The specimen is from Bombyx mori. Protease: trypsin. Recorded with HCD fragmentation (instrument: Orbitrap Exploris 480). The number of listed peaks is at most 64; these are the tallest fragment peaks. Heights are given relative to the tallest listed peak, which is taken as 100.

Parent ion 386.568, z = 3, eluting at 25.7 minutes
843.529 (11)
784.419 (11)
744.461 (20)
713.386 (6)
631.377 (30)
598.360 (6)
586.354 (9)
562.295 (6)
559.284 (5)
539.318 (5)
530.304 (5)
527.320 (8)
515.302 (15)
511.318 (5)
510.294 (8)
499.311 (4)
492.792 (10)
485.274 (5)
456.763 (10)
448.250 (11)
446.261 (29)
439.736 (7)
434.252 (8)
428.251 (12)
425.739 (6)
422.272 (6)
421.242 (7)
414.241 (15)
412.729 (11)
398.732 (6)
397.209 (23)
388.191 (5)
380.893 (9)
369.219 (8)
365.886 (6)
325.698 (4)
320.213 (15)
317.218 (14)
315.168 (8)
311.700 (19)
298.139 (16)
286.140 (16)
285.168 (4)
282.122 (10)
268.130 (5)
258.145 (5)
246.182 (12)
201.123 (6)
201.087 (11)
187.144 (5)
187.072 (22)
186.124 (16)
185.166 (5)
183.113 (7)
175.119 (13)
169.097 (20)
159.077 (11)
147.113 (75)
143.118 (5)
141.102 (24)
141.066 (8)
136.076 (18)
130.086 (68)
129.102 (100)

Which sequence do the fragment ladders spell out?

With a charge of 3+, the precursor at m/z 386.568 amounts to 1156.682 Da as a neutral molecule.

y fragments, read from the C-terminus, starting with one water and one proton (19.018):
y1 147.113: +128.095 = K
y2 246.182: +99.069 = V
y3 317.218: +71.036 = A
y4 446.261: +129.043 = E
y5 631.377: +185.116 = K(+57.02)
y6 744.461: +113.084 = L/I
y7 843.529: +99.068 = V
Last y -> MH+ (whole peptide): 314.16 = maybe K + W; order not shown

Stepping through the b ions from the N-terminus, beginning from a proton (1.007):
b2 186.124: +185.117 = maybe G + K; order not shown
b3 315.168: +129.044 = E
b4 414.241: +99.073 = V
b5 527.320: +113.079 = L/I

These singly charged ions give only part of the sequence: (185.117 Da)EVLK[+57.0215]EAVK. Each L may be isoleucine.

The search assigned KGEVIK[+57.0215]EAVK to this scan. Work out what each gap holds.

185.117 Da is KG, whose residues add up to 185.116.
Its calculated mass is 1156.682 Da, and the precursor gives 1156.682.

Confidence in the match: 90%
Ion assignments: 129.102 is y1-H2O; 130.086 is y1-NH3; 147.113 is y1; 159.077 is internal GE-CO; 169.097 is b2-NH3; 186.124 is b2; 187.072 is internal GE; 201.087 is internal EA; 246.182 is y2; 268.130 is internal GEV-H2O; 286.140 is internal GEV; 298.139 is b3-NH3; 315.168 is b3; 317.218 is y3; 380.893 is parent-NH3+++; 397.209 is b4-NH3; 412.729 is b7-NH3++; 414.241 is b4; 421.242 is b7++; 422.272 is y7++; 428.251 is y4-H2O; 446.261 is y4; 448.250 is b8-NH3++; 456.763 is b8++; 485.274 is internal K[+57.0215]EAV; 510.294 is b5-NH3; 515.302 is y9++; 527.320 is b5; 631.377 is y5; 744.461 is y6; 843.529 is y7